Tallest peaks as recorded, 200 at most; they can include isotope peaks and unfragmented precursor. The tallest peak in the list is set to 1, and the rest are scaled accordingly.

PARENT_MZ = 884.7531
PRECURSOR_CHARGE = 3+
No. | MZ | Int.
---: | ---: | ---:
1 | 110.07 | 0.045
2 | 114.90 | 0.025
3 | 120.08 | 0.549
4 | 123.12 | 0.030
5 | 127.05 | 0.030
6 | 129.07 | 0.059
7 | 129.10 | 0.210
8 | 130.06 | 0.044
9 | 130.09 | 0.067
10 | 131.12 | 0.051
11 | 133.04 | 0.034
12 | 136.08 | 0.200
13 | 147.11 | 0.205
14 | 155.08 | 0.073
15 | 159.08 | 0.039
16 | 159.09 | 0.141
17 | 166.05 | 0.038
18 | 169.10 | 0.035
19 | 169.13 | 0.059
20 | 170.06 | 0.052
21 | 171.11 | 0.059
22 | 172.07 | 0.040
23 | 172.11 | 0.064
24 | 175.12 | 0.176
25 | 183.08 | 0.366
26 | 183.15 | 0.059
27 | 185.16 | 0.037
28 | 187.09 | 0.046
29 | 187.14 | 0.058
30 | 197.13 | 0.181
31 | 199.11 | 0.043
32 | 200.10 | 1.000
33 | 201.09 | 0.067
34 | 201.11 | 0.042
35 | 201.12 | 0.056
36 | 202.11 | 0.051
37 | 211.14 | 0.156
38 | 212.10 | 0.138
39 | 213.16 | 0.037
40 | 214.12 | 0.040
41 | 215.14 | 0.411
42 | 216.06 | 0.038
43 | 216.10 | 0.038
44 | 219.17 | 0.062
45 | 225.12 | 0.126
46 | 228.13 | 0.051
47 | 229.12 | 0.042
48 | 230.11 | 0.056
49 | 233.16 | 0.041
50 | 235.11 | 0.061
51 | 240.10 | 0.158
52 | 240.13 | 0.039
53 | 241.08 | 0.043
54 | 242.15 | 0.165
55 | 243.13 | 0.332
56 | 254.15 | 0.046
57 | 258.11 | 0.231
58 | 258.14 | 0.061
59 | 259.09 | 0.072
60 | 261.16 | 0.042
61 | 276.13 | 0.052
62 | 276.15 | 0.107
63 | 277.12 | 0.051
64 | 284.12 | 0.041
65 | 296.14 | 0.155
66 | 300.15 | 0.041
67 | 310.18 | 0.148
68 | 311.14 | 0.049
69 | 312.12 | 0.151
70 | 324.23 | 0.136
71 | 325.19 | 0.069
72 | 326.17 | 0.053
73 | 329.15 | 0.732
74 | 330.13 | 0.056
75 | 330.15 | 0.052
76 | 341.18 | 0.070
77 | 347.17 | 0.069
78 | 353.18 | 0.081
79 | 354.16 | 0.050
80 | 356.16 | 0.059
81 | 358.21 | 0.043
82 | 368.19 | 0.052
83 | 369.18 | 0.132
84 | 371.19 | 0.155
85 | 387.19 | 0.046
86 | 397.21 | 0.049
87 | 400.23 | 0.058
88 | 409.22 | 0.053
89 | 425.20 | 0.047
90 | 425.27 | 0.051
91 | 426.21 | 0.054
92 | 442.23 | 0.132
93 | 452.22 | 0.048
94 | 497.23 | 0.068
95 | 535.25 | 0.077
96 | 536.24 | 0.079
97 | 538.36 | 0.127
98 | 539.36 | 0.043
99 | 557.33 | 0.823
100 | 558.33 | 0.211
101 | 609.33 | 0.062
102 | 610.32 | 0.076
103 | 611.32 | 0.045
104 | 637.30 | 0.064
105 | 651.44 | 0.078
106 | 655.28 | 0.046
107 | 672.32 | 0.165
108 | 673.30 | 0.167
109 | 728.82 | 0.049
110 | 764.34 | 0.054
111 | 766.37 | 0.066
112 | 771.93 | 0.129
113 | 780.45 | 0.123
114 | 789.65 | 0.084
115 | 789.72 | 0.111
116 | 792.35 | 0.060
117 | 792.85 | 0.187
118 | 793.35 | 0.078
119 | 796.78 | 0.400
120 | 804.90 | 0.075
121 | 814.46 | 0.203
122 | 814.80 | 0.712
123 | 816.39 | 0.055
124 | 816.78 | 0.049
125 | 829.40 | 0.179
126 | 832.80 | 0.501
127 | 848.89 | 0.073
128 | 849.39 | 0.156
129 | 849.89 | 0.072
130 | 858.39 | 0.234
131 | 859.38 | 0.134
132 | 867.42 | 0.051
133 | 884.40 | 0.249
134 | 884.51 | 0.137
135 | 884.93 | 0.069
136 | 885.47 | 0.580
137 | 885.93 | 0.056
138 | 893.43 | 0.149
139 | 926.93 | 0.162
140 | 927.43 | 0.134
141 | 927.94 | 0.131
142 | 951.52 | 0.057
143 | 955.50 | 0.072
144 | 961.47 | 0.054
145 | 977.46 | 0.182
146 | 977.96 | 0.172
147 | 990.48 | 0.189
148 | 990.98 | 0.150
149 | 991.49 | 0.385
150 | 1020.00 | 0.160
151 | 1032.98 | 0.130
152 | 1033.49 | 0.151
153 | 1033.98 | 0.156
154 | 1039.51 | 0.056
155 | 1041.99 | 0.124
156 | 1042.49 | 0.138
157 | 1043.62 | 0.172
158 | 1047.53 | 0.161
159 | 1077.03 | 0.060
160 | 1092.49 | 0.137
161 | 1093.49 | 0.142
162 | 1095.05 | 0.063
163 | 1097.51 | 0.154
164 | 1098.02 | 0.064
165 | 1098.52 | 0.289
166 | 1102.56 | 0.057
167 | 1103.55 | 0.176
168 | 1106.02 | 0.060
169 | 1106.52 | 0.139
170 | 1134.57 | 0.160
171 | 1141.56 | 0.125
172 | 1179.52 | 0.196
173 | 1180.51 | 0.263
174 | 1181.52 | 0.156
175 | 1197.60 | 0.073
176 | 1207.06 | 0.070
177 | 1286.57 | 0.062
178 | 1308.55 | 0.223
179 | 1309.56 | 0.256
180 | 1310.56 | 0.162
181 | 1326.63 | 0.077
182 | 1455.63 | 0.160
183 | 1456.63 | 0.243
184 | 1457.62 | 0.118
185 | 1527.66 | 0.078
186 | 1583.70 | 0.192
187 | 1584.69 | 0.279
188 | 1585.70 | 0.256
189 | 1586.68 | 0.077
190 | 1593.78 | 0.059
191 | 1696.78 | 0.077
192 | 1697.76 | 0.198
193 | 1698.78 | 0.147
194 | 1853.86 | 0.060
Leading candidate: AQELQQTGVLGAFESSFWHMQ[+0.9840]EK
Confidence in the match: 0.90
Mods: deamidation on Q21
Chemical formula: C118H174N30O38S
Monoisotopic mass: 2651.2326 Da
Precursor error: +1.8 ppm
Matched intensity: 34%
Bonds covered: 17 of 22
From protein: Laminin subunit beta-2 (LAMB2, P55268)
Residues: 1215-1237
Residues whose order the peaks leave open: A1-Q2, Q6-T7, G8-V9, S16-F17, M20-Q21
Fragment annotation:
147.11: y1
276.15: y2
536.24: y4
673.30: y5
859.38: y6
1093.49: y8
1180.51: y9
1309.56: y10
655.28: y10++
1456.63: y11
728.82: y11++
1527.66: y12
764.34: y12++
1584.69: y13
792.85: y13++
1697.76: y14
849.39: y14++
1853.86: y16
1041.99: y18++
1106.02: y19++
200.10: b2
329.15: b3
442.23: b4
955.50: b9
129.10: y1-H2O
130.09: y1-NH3
258.14: y2-H2O
387.19: y3-H2O
1032.98: y18-H2O++
1097.51: y19-NH3++
183.08: b2-NH3
311.14: b3-H2O
312.12: b3-NH3
425.20: b4-NH3
172.11: a2
1326.63: p++
242.15: int. LGA
276.13: int. GAF
110.07: imm. H
120.08: imm. F
159.09: imm. W
201.11: b2 M+1
330.15: b3 M+1
793.35: y13++ M+1
849.89: y14++ M+1
1042.49: y18++ M+1
1098.02: y19-NH3++ M+1
1106.52: y19++ M+1
1181.52: y9 M+1
1310.56: y10 M+1
1585.70: y13 M+1
1698.78: y14 M+1

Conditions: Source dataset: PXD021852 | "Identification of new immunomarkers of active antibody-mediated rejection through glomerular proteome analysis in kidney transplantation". Species sampled: Homo sapiens. The sample: material: laser-microdissected glomeruli from FFPE kidney allograft biopsy. The proteins underwent trypsin digestion. These spectra were measured on Orbitrap Fusion Lumos.